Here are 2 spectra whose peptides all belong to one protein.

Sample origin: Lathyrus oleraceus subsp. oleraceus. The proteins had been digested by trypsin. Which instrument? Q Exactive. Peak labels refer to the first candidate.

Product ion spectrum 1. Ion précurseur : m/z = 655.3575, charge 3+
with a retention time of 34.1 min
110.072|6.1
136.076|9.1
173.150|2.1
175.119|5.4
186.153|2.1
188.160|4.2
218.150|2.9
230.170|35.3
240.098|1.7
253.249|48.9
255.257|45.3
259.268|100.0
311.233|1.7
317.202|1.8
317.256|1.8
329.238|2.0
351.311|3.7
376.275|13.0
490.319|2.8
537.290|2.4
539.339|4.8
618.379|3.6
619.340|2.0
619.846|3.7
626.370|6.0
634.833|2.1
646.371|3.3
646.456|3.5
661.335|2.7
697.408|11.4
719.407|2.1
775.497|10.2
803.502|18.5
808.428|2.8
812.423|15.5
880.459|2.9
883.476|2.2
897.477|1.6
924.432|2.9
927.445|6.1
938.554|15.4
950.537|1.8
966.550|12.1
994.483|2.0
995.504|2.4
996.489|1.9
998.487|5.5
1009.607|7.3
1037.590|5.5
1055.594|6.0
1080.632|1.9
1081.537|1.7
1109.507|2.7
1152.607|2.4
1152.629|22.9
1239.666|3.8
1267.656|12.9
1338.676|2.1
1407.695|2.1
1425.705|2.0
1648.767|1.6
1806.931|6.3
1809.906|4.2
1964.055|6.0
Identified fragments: 376.275 [y1], 539.339 [y2], 626.370 [y3], 697.408 [y4], 317.202 [b1], 803.502 [b3], 1152.629 [b6], 1267.656 [b7], 661.335 [b8-NH3++], 1239.666 [a7], 1964.055 [prec], 136.076 [immonium Y], 230.170 [whole tag]
Top hit: (+229.16)-SK(+229.16)EYAN(+0.98)DASYK(+229.16)
Assignment confidence: firm, 99%

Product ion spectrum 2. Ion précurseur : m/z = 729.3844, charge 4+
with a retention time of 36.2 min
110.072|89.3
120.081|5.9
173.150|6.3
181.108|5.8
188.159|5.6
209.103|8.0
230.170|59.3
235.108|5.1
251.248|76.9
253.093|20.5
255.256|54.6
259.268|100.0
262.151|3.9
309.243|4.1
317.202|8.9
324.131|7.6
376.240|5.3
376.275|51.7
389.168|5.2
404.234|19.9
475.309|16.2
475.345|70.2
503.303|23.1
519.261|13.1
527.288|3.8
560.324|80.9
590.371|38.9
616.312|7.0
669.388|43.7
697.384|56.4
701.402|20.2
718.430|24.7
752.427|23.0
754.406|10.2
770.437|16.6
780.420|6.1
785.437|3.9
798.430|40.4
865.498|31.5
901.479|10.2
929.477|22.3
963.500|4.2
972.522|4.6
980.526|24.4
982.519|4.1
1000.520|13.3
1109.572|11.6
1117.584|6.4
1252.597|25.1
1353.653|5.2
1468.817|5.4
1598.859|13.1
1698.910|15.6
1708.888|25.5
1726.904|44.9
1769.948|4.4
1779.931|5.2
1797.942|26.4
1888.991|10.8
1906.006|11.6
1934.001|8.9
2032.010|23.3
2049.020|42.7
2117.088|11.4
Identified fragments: 376.275 [y1], 475.345 [y2], 590.371 [y3], 718.430 [y4], 865.498 [y5], 980.526 [y6], 1117.584 [y7], 2117.088 [y14], 1109.572 [y15++], 317.202 [b1], 404.234 [b2], 503.303 [b3], 560.324 [b4], 697.384 [b5], 798.430 [b6], 982.519 [b8], 1468.817 [b10], 1726.904 [b12], 1797.942 [b13], 701.402 [y4-NH3], 963.500 [y6-NH3], 780.420 [b6-H2O], 1708.888 [b12-H2O], 1779.931 [b13-H2O], 2032.010 [b15-H2O], 376.240 [a2], 475.309 [a3], 669.388 [a5], 770.437 [a6], 1698.910 [a12], 1769.948 [a13], 181.108 [int AH-CO], 209.103 [int AH], 253.093 [int HD], 324.131 [int AHD], 929.477 [int PSK(+229.16)EEE], 110.072 [immonium H], 120.081 [immonium F], 230.170 [whole tag]
Top hit: (+229.16)-SSVGHTPSK(+229.16)EEEAHDFQDVK(+229.16)
Assignment confidence: firm, 99%

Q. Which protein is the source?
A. Uncharacterized protein (KIW84_040763, A0A9D5AKI1, Pisum sativum).

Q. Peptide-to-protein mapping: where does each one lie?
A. SSVGHTPSKEEEAHDFQDVK (24-43), SKEYANDASYK (381-391).

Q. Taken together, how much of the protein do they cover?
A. They cover 7% of the protein, 31 of its 460 residues.